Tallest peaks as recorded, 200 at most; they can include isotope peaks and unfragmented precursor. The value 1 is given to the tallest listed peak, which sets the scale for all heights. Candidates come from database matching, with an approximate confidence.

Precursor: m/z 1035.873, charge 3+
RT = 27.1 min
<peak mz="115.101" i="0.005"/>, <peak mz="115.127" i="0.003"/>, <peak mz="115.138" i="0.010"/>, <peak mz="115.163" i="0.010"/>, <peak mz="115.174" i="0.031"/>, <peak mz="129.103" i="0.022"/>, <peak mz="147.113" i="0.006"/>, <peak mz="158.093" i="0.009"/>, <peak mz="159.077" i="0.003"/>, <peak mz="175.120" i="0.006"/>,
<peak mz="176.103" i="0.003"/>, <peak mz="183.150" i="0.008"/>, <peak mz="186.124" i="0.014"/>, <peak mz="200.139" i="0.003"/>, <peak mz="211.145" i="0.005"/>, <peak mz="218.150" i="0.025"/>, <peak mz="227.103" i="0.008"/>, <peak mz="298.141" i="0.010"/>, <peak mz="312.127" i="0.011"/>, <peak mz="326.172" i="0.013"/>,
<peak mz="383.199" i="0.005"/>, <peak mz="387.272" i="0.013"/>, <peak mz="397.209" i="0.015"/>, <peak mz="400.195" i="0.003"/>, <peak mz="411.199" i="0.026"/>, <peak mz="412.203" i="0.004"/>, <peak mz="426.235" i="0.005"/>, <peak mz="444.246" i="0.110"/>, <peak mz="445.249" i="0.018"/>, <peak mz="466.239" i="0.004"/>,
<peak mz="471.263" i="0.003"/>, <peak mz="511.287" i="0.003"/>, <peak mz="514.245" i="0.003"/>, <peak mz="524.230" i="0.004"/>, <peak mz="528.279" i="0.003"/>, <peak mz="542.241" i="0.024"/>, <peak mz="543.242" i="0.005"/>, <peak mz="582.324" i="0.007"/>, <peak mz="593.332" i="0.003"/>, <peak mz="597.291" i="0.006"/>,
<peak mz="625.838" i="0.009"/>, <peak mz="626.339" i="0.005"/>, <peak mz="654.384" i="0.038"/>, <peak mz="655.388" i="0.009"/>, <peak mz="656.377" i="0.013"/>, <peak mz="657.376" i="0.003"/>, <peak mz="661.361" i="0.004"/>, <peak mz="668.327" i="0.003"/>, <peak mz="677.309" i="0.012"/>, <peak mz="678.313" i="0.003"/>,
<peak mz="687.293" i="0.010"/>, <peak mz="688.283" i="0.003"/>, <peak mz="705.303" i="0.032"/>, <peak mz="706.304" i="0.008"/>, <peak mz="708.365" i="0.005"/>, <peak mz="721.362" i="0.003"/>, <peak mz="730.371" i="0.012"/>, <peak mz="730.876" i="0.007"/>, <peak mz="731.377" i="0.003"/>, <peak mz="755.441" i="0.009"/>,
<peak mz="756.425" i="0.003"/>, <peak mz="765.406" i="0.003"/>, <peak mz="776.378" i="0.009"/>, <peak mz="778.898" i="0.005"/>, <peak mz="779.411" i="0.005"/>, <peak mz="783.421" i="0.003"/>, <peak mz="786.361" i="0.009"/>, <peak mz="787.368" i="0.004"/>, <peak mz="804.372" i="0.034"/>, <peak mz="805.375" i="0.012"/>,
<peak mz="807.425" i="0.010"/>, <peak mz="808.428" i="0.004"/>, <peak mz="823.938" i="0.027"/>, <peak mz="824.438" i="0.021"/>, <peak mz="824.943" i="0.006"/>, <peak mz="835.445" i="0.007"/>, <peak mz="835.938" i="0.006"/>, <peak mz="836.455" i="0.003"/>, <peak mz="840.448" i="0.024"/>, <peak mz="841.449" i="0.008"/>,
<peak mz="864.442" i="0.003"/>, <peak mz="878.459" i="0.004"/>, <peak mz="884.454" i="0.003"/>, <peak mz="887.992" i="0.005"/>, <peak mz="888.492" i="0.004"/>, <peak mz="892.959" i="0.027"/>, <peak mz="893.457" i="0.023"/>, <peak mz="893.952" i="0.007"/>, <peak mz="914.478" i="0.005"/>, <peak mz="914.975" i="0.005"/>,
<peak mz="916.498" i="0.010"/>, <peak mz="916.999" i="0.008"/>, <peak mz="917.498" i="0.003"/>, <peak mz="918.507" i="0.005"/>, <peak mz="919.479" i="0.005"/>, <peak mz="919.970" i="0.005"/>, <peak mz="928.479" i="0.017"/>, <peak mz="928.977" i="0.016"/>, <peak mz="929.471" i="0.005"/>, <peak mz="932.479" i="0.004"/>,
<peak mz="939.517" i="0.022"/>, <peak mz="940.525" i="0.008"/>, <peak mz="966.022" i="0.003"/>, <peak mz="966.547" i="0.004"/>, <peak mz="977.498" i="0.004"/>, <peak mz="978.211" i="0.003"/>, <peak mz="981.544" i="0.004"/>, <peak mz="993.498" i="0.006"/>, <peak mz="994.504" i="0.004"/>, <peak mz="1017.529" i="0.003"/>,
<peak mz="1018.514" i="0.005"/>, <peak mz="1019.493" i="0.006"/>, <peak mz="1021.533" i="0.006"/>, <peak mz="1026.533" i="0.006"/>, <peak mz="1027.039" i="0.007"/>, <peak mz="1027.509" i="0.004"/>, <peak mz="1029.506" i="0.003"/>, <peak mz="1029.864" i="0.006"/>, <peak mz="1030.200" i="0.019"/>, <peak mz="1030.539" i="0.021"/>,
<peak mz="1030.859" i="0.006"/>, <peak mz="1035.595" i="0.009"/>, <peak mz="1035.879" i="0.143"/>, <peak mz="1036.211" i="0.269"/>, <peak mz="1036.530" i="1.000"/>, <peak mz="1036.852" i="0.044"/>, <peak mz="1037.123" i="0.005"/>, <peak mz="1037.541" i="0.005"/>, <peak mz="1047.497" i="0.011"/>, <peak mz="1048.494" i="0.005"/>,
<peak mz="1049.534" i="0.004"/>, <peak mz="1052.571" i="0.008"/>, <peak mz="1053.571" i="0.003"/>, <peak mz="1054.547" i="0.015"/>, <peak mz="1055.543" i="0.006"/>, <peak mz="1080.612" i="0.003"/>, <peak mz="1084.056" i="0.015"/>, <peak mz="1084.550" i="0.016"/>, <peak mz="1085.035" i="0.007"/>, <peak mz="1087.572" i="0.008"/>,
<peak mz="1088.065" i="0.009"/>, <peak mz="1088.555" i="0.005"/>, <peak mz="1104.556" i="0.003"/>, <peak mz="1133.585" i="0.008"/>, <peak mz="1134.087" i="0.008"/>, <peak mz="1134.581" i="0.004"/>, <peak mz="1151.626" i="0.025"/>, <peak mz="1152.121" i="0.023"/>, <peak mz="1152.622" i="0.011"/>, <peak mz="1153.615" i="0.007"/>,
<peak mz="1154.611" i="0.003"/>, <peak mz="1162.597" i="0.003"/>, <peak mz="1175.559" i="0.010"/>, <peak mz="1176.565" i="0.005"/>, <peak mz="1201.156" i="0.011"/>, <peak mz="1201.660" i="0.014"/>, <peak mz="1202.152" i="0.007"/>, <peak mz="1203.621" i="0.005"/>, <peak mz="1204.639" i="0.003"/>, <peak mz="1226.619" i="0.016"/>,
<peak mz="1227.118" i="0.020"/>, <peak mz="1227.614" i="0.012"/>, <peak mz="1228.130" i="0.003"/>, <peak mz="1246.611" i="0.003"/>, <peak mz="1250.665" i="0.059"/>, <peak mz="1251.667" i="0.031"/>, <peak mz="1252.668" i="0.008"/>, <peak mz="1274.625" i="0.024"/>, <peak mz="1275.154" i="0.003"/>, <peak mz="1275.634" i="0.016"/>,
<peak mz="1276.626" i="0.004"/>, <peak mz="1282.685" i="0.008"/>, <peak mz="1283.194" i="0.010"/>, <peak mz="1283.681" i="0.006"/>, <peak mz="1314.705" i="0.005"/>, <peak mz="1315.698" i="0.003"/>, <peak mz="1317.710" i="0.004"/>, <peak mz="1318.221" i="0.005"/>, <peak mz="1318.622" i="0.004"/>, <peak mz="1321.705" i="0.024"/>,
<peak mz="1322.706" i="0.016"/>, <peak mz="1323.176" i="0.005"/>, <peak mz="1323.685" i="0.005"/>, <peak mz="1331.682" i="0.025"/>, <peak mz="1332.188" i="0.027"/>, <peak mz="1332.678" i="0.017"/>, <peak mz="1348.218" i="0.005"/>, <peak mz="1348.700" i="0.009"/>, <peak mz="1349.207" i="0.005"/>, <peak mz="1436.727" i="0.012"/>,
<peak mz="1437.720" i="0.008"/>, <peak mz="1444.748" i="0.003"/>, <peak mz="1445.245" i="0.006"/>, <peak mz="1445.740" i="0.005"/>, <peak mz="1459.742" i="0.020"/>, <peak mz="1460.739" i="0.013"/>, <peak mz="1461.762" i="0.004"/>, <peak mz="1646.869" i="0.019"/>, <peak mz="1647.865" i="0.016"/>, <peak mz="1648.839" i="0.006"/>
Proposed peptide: TGH[Oxidation]VMYVKDQVGKPLDAPVDVGEPIPEAK - favoured, 65% or TGHVM[Oxidation]YVKDQVGKPLDAPVDVGEPIPEAK - outside chance, 35%
Source protein: Methyl-coenzyme M reductase subunit gamma (mcrG, Q6LWZ6)
Position in protein: 185-213
Neutral mass: 3104.597 Da
Fragment annotation for the leading candidate:
  147.113 y1 +K
  218.150 y2 +A
  444.246 y4 +PE
  654.384 y6 +PI
  783.421 y7 +E
  840.448 y8 +G
  939.517 y9 +V
  1054.547 y10 +D
  1250.665 y12 +PV
  625.838 y12^2
  1321.705 y13 +A
  661.361 y13^2
  1436.727 y14 +D
  1646.869 y16 +PL
  823.938 y16^2
  887.992 y17^2 +K
  916.498 y18^2 +G
  966.022 y19^2 +V
  1087.572 y21^2 +DQ
  1151.626 y22^2 +K
  1201.156 y23^2 +V
  1282.685 y24^2 +Y
  1348.218 y25^2 +M
  159.077 b2 +TG
  312.127 b3 +H[Oxidation]
  411.199 b4 +V
  542.241 b5 +M
  705.303 b6 +Y
  804.372 b7 +V
  932.479 b8 +K
  1047.497 b9 +D
  1175.559 b10 +Q
  1274.625 b11 +V
  1459.742 b13 +GK
  730.371 b13^2
  778.898 b14^2 +P
  835.445 b15^2 +L
  892.959 b16^2 +D
  928.479 b17^2 +A
  1026.533 b19^2 +PV
  1084.056 b20^2 +D
  1133.585 b21^2 +V
  1226.619 b23^2 +GE
  1275.154 b24^2 +P
  1331.682 b25^2 +I
  1444.748 b27^2 +PE
  129.103 y1-H2O
  200.139 y2-H2O
  426.235 y4-H2O
  765.406 y7-H2O
  1021.533 y20-NH3^2
  524.230 b5-H2O
  687.293 b6-H2O
  786.361 b7-H2O
  721.362 b13-H2O^2
  884.454 b16-NH3^2
  919.479 b17-H2O^2
  919.970 b17-NH3^2
  1017.529 b19-H2O^2
  1323.176 b25-NH3^2
  514.245 a5
  677.309 a6
  776.378 a7
  1029.864 precursor-H2O^3
  1030.200 precursor-NH3^3
  1035.879 precursor^3
  183.150 PL-CO internal
  186.124 GK internal
  211.145 PL internal
  227.103 EP internal
  298.141 PEA internal
  326.172 PLD internal
  397.209 PLDA internal
  593.332 PLDAPV internal
  597.291 PVDVGE internal
  412.203 b4 13C
  445.249 y4 13C
  543.242 b5 13C
  626.339 y12^2 13C
  655.388 y6 13C
  678.313 a6 13C
  706.304 b6 13C
  730.876 b13^2 13C
  731.377 b13^2 13C2
  787.368 b7-H2O 13C
  805.375 b7 13C
  824.438 y16^2 13C
  824.943 y16^2 13C2
  841.449 y8 13C
  888.492 y17^2 13C
  893.457 b16^2 13C
  893.952 b16^2 13C2
  916.999 y18^2 13C
  917.498 y18^2 13C2
  928.977 b17^2 13C
  929.471 b17^2 13C2
  940.525 y9 13C
  1027.039 b19^2 13C
  1030.539 precursor-NH3^3 13C
  1036.211 precursor^3 13C
  1048.494 b9 13C
  1055.543 y10 13C
  1084.550 b20^2 13C
  1088.065 y21^2 13C
  1134.087 b21^2 13C
  1134.581 b21^2 13C2
  1152.121 y22^2 13C
  1152.622 y22^2 13C2
  1176.565 b10 13C
  1201.660 y23^2 13C
  1202.152 y23^2 13C2
  1227.118 b23^2 13C
  1227.614 b23^2 13C2
  1251.667 y12 13C
  1252.668 y12 13C2
  1275.634 b11 13C
  1283.194 y24^2 13C
  1322.706 y13 13C
  1323.685 b25-NH3^2 13C
  1332.188 b25^2 13C
  1332.678 b25^2 13C2
  1437.720 y14 13C
  1445.245 b27^2 13C
  1445.740 b27^2 13C2
  1460.739 b13 13C
  1647.865 y16 13C

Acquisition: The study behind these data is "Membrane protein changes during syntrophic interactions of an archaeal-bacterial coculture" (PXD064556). The study covers Nitratidesulfovibrio vulgaris str. Hildenborough and Methanococcus maripaludis S2. The sample: treatment: monoculture; material: whole cells; medium: CCMA medium, anaerobic, 37 °C; time: stationary phase. Digested with trypsin. Spectra were acquired by HCD fragmentation; the instrument was Orbitrap Exploris 480.